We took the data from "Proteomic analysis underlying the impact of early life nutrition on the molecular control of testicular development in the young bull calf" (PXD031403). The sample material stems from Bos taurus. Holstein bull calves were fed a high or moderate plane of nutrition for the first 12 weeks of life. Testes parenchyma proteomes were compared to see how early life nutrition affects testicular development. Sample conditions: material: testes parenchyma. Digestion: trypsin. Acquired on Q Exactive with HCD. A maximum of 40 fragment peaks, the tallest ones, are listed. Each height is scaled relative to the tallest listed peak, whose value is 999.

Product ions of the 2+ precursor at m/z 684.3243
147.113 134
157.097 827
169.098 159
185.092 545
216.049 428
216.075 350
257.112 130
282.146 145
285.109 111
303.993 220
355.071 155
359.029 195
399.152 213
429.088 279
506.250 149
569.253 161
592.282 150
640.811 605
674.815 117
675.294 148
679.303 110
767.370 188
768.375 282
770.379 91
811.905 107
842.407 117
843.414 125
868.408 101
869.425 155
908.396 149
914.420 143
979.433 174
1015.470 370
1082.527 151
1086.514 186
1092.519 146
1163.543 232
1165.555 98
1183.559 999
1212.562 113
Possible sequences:
- SPPATGSTYGSSQK (0.99)
Elemental formula: C57H90N16O23; Theoretical neutral mass: 1366.6365 Da; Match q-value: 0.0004; Protein: Thyroid hormone receptor associated protein 3 (THRAP3, A0A3Q1NI32); Residues whose order the peaks leave open: G6-S7, T8-Y9, G10-Q13
Peak identities:
147.113 y(1)
506.250 y(5)
770.379 y(7)
914.420 y(9)
1015.470 y(10)
1086.514 y(11)
1183.559 y(12)
592.282 y(12)++
640.811 y(13)++
185.092 b(2)
282.146 b(3)
1165.555 y(12)-H2O
157.097 a(2)
169.098 PA internal